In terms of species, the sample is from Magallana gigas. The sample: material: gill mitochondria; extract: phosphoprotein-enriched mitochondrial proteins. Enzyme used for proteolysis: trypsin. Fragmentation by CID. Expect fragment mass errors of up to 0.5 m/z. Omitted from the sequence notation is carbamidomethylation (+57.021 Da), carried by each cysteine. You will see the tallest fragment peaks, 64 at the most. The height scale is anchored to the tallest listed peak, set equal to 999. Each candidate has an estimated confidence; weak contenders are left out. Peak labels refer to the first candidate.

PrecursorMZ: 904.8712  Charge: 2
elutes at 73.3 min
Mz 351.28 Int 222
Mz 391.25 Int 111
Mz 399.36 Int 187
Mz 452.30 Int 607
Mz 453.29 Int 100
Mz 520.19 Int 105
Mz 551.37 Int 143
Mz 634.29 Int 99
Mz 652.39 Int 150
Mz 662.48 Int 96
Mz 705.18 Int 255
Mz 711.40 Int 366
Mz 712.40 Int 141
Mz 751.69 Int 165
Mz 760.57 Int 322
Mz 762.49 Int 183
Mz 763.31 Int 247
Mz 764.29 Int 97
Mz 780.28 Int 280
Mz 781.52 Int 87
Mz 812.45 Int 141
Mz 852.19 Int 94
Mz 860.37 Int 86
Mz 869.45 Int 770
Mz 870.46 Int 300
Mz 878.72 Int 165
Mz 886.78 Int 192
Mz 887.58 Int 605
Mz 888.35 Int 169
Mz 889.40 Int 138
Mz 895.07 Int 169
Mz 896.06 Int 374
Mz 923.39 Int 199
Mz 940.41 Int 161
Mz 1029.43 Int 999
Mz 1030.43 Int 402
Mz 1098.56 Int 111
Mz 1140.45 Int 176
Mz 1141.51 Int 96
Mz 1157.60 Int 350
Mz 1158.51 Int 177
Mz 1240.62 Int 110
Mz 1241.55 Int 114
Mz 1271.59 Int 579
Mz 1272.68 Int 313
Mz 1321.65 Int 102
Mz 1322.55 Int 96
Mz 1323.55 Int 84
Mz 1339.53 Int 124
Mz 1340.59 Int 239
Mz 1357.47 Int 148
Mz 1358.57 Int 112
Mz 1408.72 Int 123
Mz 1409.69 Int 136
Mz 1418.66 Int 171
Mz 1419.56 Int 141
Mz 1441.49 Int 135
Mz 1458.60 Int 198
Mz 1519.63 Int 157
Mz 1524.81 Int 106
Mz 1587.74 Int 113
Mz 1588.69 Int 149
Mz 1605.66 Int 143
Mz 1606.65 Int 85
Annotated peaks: -
Candidate sequences: not identified
Measured neutral mass: 1807.728 Da